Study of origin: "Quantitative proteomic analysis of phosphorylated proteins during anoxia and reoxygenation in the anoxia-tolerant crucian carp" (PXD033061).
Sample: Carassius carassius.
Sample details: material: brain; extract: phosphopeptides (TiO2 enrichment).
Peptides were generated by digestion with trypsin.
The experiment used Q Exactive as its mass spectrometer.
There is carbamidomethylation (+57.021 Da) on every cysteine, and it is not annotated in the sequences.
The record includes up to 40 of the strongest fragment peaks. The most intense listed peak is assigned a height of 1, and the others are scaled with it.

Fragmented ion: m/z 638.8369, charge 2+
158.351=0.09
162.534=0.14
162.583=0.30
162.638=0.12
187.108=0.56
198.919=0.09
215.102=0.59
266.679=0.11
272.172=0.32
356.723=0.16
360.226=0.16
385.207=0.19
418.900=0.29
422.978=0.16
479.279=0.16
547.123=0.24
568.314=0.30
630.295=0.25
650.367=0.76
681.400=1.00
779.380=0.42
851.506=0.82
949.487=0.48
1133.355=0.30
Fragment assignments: [(681.400, "y6-H3PO4"), (851.506, "y8-H3PO4"), (215.102, "b2"), (187.108, "a2"), (949.487, "y8"), (779.380, "y6"), (272.172, "y2"), (568.314, "y5-H3PO4"), (385.207, "b4")]
Putative peptide: DVLGLLNLS[+79.9663]PR (very strong, 99%)
Modified residues: phosphorylation on S9
Formula: C53H94N15O19P
Calculated monoisotopic mass: 1275.6588 Da
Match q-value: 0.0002